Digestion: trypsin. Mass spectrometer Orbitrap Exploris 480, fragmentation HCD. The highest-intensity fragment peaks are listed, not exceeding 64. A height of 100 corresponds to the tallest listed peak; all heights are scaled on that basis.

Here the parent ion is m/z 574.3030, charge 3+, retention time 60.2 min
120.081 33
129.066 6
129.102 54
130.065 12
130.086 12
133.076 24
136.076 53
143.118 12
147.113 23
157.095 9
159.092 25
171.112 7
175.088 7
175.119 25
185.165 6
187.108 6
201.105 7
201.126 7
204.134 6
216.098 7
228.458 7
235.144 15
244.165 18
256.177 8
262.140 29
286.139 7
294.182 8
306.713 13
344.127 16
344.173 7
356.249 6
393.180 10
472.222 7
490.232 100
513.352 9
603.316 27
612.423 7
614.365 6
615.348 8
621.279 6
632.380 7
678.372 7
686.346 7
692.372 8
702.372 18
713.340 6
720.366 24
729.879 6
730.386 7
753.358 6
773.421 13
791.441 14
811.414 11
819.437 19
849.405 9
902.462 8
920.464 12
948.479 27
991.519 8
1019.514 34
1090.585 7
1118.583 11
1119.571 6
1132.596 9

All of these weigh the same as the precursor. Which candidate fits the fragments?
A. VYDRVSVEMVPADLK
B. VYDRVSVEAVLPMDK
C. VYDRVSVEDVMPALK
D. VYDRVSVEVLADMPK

Answer: B

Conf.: 0.99
Annotated peaks: y1-H2O = 129.102, y1-NH3 = 130.086, imm(Y) = 136.076, internal AV-CO = 143.118, y1 = 147.113, internal AV = 171.112, internal VS = 187.108, a2 = 235.144, internal RV = 256.177, y2 = 262.140, internal PMD = 344.127, y3 = 393.180, y4-H2O = 472.222, y4 = 490.232, y5 = 603.316, a6 = 692.372, b6 = 720.366, y13^2+ = 729.879, b13^2+ = 730.386, y7 = 773.421, a7 = 791.441, y14^2+ = 811.414, b7 = 819.437, y8 = 902.462, b8 = 948.479, a9 = 991.519, b9 = 1019.514, a10 = 1090.585, b10 = 1118.583